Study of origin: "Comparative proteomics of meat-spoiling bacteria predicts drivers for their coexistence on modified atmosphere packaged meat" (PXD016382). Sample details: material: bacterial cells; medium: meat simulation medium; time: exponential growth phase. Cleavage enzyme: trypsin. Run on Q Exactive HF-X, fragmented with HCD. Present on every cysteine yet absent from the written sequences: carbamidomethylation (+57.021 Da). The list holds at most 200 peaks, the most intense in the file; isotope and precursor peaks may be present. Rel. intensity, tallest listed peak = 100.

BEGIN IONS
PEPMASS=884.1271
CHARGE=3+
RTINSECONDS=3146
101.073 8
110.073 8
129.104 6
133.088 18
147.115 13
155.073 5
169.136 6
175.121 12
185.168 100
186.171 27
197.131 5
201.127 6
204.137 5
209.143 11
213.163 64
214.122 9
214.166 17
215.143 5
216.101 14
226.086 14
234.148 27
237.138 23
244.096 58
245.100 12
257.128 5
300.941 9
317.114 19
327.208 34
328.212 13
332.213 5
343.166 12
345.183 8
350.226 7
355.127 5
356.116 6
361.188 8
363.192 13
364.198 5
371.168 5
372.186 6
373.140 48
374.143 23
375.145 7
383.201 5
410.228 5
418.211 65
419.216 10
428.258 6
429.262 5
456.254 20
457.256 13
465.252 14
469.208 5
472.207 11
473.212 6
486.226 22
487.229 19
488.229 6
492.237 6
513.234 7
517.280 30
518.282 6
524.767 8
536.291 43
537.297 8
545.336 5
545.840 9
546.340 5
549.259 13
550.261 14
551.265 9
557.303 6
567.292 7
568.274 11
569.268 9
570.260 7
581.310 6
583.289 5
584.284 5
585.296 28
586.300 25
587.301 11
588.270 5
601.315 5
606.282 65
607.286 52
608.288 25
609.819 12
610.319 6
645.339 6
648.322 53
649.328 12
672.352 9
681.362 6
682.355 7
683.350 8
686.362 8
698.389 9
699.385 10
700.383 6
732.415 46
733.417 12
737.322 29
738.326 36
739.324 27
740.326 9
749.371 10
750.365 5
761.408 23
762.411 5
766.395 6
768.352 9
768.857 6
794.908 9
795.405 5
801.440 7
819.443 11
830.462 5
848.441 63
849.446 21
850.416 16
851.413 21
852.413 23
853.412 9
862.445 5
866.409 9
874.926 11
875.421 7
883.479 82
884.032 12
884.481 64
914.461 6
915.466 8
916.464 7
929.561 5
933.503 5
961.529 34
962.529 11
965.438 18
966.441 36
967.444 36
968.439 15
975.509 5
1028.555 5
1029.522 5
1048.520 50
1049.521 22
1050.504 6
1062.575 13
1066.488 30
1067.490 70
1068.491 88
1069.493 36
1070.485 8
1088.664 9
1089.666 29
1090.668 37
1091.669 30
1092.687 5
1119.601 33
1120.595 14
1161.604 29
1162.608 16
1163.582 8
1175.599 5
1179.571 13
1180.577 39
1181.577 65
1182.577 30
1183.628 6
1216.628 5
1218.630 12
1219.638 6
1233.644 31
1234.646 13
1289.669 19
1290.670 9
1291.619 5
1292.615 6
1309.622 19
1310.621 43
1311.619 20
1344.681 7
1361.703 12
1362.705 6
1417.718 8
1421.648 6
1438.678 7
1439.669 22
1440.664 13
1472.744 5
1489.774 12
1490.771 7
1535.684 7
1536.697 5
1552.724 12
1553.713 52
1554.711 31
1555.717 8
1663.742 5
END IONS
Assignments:
| m/z | ion |
|---|---|
| 175.121 | y1 +R |
| 361.188 | y3 +GE |
| 418.211 | y4 +G |
| 517.280 | y5 +V |
| 648.322 | y6 +M |
| 761.408 | y7 +I |
| 848.441 | y8 +S |
| 961.529 | y9 +L |
| 1062.575 | y10 +T |
| 1119.601 | y11 +G |
| 1233.644 | y12 +N |
| 1361.703 | y13 +Q |
| 681.362 | y13 2+ |
| 1489.774 | y15 +GA |
| 237.138 | b2 +HV |
| 350.226 | b3 +L |
| 465.252 | b4 +D |
| 536.291 | b5 +A |
| 732.415 | b7 +PV |
| 819.443 | b8 +S |
| 410.228 | b8 2+ |
| 1048.520 | b11 +GGD |
| 524.767 | b11 2+ |
| 1161.604 | b12 +I |
| 581.310 | b12 2+ |
| 1218.630 | b13 +G |
| 609.819 | b13 2+ |
| 1289.669 | b14 +A |
| 645.339 | b14 2+ |
| 1417.718 | b15 +Q |
| 766.395 | b16 2+ +N |
| 794.908 | b17 2+ +G |
| 1344.681 | y13-NH3 |
| 672.352 | y13-H2O 2+ |
| 1472.744 | y15-NH3 |
| 332.213 | b3-H2O |
| 801.440 | b8-H2O |
| 209.143 | a2 |
| 214.122 | internal VGG |
| 226.086 | internal GGE-H2O |
| 244.096 | internal GGE |
| 257.128 | internal GAQ |
| 317.114 | internal SGGD |
| 343.166 | internal GGDI |
| 383.201 | internal DAPV |
| 513.234 | internal PVSGGD |
| 101.073 | Q immonium |
| 110.073 | H immonium |
| 245.100 | internal GGE 13C |
| 419.216 | y4 13C |
| 518.282 | y5 13C |
| 537.297 | b5 13C |
| 610.319 | b13 2+ 13C |
| 649.328 | y6 13C |
| 733.417 | b7 13C |
| 762.411 | y7 13C |
| 795.405 | b17 2+ 13C |
| 849.446 | y8 13C |
| 962.529 | y9 13C |
| 1049.521 | b11 13C |
| 1120.595 | y11 13C |
| 1162.608 | b12 13C |
| 1219.638 | b13 13C |
| 1234.646 | y12 13C |
| 1290.670 | b14 13C |
| 1362.705 | y13 13C |
| 1490.771 | y15 13C |
Assignment: HVLDAPVSGGDIGAQNGTLSIMVGGER (high, 99%)
Mods: none
Molecular formula: C111H184N34O39S
Error: +15.6 ppm
Backbone bonds with an ion: 21 of 26
From protein: Beta-hydroxyacid dehydrogenase (Acts on 3-hydroxypropionate with NADP) (ohaC, A0A1D2LZN7)
Protein's organism: Brochothrix thermosphacta
Observed mass: 2649.359 Da
Order not fixed by the main ion series: H1-V2, P6-V7, G9-D11, G25-E26